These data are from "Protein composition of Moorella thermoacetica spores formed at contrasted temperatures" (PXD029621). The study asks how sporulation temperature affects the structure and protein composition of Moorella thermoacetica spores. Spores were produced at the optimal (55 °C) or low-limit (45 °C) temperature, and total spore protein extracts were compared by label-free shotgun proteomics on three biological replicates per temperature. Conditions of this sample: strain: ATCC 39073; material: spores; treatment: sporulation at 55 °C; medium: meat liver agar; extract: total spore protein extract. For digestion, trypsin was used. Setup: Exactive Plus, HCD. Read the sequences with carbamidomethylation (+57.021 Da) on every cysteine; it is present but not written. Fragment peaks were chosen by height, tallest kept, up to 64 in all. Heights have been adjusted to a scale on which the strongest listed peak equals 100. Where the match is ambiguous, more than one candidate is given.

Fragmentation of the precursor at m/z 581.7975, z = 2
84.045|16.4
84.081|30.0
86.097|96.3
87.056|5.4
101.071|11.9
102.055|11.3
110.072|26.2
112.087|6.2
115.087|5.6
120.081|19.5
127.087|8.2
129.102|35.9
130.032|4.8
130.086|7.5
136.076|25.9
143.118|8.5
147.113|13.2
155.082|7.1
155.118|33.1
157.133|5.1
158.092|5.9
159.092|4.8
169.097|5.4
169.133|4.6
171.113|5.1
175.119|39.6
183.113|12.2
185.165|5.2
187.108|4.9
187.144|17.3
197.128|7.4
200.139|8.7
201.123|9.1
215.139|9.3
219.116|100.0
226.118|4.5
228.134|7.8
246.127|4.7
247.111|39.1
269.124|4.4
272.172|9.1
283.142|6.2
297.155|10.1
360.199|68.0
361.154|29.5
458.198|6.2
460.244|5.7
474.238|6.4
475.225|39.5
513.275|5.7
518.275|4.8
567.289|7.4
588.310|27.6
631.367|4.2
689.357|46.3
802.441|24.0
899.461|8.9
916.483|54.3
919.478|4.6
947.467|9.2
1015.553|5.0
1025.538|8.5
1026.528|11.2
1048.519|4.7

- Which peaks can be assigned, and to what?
  84.05 -> imm(Q-NH3), 86.10 -> imm(L/I), 87.06 -> imm(N), 101.07 -> imm(Q), 112.09 -> imm(R-NH3), 158.09 -> y1-NH3, 175.12 -> y1, 183.11 -> b2-CH4SO, 187.14 -> int(LT-CO), 197.13 -> int(LT-H2O), 200.14 -> int(NL-CO), 215.14 -> int(LT), 219.12 -> a2, 228.13 -> int(NL), 247.11 -> b2, 297.16 -> b3-CH4SO, 360.20 -> y3, 361.15 -> b3, 458.20 -> y4-NH3, 474.24 -> b4, 475.23 -> y4, 588.31 -> y5, 689.36 -> y6, 802.44 -> y7, 899.46 -> y8-NH3, 916.48 -> y8, 1015.55 -> y9

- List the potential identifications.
  M[+15.9949]VNLTIDGQR 0.99

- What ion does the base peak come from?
  mz=219.116; ion=a2; description=the first 2 residues (MV), charge 1+, minus CO